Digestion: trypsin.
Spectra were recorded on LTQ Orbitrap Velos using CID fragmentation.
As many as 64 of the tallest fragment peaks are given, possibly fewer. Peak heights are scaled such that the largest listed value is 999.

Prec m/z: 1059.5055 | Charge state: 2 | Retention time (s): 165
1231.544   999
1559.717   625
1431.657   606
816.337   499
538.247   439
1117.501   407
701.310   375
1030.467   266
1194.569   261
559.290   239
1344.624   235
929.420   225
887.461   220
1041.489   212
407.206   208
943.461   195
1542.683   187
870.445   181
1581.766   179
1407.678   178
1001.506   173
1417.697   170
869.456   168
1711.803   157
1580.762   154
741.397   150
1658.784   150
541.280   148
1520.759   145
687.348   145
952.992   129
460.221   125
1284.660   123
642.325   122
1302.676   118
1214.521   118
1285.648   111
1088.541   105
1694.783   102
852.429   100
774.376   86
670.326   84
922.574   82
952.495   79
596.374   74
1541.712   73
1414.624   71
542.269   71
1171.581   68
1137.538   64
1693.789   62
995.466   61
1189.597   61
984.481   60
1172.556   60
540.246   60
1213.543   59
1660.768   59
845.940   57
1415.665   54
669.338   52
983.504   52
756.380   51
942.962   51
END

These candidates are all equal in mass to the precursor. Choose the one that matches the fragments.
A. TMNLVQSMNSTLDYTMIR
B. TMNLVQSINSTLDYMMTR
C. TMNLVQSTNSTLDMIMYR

The peptide is TMNLVQSINSTLDYMMTR (B).

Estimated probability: 99%
Labelled peaks:
y3	407.206
y4	538.247
y5	701.310
y6	816.337
y7	929.420
y8	1030.467
y9	1117.501
y10	1231.544
y11	1344.624
y12	1431.657
y13	1559.717
y14	1658.784
y16²⁺	943.461
b4	460.221
b5	559.290
b6	687.348
b7	774.376
b8	887.461
b9	1001.506
b10	1088.541
b11	1189.597
b12	1302.676
b13	1417.697
b14	1580.762
b15	1711.803
y10-H2O	1213.543
y10-NH3	1214.521
y12-NH3	1414.624
y13-H2O	1541.712
y13-NH3	1542.683
b5-H2O	541.280
b5-NH3	542.269
b6-H2O	669.338
b6-NH3	670.326
b8-H2O	869.456
b8-NH3	870.445
b9-H2O	983.504
b9-NH3	984.481
b11-H2O	1171.581
b11-NH3	1172.556
b12-H2O	1284.660
b12-NH3	1285.648
b15-H2O	1693.789
b15-NH3	1694.783
b14 M+1	1581.766